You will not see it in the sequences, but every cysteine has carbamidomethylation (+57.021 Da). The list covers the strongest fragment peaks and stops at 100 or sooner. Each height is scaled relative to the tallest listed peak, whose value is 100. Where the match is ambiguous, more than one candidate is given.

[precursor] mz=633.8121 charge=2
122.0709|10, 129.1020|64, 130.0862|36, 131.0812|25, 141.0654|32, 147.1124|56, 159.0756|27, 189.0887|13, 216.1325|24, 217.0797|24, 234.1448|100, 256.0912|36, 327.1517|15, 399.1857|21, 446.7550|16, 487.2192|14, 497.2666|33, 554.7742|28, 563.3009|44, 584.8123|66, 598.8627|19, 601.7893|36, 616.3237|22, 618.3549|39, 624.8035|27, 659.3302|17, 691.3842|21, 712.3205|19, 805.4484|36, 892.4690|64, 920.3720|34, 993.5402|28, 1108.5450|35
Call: GTDTSNKSEISK 99%
Modified residues: none | Molecular formula: C50H87N15O23 | Monoisotopic mass: 1265.6099 Da | Mass error: -0.2 ppm | Bonds covered: 7 of 11 | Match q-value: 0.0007 | Source protein: C-Jun-amino-terminal kinase-interacting protein 4 (Spag9, Q58A65) | Species: Mus musculus | Observed mass: 1265.610 Da
Fragment assignments: y1-H2O 129.10; y1-NH3 130.09; a2 131.08; b2-H2O 141.07; y1 147.11; b2 159.08; y2-H2O 216.13; int. TD 217.08; y2 234.14; b3-H2O 256.09; y9++ 497.27; y10++ 554.77; y5 563.30; p-H2O++ 624.80; y7 805.45; y8 892.47; y10 1108.55

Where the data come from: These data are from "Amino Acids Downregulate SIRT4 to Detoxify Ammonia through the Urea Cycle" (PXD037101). The sample analysed here came from Mus musculus. Conditions of this sample: material: liver; extract: carbamyl-lysine peptide immunoenrichment. The peptides come from proteins digested with trypsin. The instrument was Orbitrap Fusion Lumos, and the fragmentation method was HCD.